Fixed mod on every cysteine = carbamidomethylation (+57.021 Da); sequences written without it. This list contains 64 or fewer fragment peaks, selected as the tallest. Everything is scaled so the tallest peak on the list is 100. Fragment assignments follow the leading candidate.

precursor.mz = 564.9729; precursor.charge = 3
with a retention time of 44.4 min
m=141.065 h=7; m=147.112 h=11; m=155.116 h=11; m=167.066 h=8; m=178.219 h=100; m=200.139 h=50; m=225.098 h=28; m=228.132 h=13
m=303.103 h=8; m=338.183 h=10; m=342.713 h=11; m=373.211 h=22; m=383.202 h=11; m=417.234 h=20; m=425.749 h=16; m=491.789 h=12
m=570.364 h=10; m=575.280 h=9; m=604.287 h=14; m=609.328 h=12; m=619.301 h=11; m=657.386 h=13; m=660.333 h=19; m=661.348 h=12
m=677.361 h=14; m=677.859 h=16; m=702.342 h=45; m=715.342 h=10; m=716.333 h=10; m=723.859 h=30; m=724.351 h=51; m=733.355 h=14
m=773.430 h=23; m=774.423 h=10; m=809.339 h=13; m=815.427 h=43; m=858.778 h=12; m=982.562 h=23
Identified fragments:
147.11  y1 +K
373.21  y3 +PE
702.34  y6 +SQN
815.43  y7 +L
225.10  b2 +SH
338.18  b3 +I
383.20  b6^2 +K[GG]NA
Candidates, best first: {"SHIK[GG]NALLSQNPEK": 0.99}
PTMs: a diglycine remnant of ubiquitin on K4
Formula: C72H121N23O24
Mass error: +0.8 ppm
Intensity explained: 23%
Bonds covered: 7 of 13
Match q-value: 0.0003
Protein match: 55 kDa erythrocyte membrane protein (MPP1, Q00013)
Taxon: Homo sapiens
Measured neutral mass: 1691.897 Da
Order taken from the database: S1-H2, K4-A6, S9-N11, P12-E13

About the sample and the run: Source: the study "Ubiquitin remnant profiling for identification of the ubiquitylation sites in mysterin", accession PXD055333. Sampled organism(s): Homo sapiens. The study maps ubiquitylation sites in the ubiquitin ligase mysterin by ubiquitin remnant (K-ε-GG) profiling. HEK293T cells transiently expressed FLAG-tagged wild-type mysterin or its RING finger, RZ finger, ATPase, or combined mutants, or an empty mock control, each in duplicate. Conditions of this sample: strain: HEK293T; material: cells; genotype: mysterin ATPase mutant (K2426A/K2775A) overexpression; extract: K-ε-GG ubiquitin remnant peptide enrichment. The digestion used trypsin. Data were collected with HCD fragmentation on Orbitrap Fusion Lumos.